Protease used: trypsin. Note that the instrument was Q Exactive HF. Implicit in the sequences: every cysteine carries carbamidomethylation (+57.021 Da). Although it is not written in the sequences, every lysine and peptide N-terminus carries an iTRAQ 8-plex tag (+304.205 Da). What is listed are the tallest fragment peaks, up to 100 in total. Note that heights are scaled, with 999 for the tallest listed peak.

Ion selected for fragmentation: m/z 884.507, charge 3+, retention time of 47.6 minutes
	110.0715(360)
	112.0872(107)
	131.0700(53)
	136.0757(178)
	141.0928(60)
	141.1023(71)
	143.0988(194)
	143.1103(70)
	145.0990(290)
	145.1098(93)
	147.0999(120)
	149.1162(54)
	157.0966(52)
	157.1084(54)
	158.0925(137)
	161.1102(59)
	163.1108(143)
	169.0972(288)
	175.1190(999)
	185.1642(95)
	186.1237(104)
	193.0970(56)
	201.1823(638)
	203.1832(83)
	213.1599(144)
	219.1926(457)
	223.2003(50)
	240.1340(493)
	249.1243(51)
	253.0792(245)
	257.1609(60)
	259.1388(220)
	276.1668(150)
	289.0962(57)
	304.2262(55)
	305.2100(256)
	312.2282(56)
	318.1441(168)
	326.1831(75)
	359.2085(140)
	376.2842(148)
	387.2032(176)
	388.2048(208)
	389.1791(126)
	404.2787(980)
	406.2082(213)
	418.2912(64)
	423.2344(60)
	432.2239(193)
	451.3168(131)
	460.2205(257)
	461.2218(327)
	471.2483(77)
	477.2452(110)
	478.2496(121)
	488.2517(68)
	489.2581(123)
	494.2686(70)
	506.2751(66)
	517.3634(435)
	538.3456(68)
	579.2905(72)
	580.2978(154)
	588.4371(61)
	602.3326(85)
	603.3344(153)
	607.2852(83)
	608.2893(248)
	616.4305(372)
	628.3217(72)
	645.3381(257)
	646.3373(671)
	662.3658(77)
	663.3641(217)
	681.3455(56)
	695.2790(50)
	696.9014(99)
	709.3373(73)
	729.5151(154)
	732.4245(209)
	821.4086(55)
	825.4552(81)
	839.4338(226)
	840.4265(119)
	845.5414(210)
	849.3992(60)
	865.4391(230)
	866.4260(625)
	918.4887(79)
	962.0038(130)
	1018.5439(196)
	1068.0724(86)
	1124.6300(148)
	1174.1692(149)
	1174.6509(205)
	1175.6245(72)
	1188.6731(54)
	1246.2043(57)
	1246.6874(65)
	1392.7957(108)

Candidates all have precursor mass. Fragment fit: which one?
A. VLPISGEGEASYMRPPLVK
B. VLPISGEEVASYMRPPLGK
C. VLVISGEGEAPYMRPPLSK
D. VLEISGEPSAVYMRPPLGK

Choice C, VLVISGEGEAPYMRPPLSK. Matched ions (b and y): 5 for A, 5 for B, 17 for C and 5 for D.

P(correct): 0.99
Peak labels: 112.09 [R-NH3 immonium]; 136.08 [Y immonium]; 305.21 [tag ion]; 376.28 [a(1)]; 404.28 [b(1)]; 451.32 [y(1)]; 517.36 [b(2)]; 538.35 [y(2)]; 588.44 [a(3)]; 616.43 [b(3)]; 696.90 [y(9)++]; 729.52 [b(4)]; 732.42 [y(10)++]; 825.46 [y(12)++]; 845.54 [y(5)]; 918.49 [y(14)++]; 962.00 [y(15)++]; 1018.54 [y(16)++]; 1068.07 [y(17)++]; 1124.63 [y(18)++]; 1188.67 [b(9)]; 1392.80 [y(9)]